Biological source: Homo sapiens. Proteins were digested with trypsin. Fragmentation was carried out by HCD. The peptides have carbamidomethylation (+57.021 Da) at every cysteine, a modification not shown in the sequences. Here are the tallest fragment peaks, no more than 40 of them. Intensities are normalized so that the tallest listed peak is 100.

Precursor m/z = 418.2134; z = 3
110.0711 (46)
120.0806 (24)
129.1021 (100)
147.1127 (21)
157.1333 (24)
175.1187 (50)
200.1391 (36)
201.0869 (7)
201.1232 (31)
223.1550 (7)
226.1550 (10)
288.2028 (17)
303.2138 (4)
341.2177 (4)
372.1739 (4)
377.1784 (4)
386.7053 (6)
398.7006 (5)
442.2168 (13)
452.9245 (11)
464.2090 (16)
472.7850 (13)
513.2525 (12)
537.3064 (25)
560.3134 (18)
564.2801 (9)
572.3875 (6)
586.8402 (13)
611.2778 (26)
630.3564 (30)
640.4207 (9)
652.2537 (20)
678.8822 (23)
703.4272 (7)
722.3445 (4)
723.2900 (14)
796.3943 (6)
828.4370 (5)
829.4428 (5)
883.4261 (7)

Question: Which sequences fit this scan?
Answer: NIAASGKFSSDR
Probability: 0.99

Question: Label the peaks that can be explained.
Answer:
F immonium	120.0806
y1	175.1187
a2	200.1391
y3	377.1784
b8-NH3²⁺	386.7053
y7²⁺	398.7006
y8²⁺	442.2168
y4	464.2090
y10²⁺	513.2525
y5	611.2778
y6-NH3	722.3445
y7	796.3943
y8	883.4261

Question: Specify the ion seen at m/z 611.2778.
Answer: That's y5 at m/z 611.2778, in other words the last 5 residues (FSSDR), charge 1+.

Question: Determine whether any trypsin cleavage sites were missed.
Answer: The number of missed sites is 1: after K7.

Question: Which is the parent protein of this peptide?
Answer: Glycogen phosphorylase, liver form (PYGL, P06737), residues 805 to 816.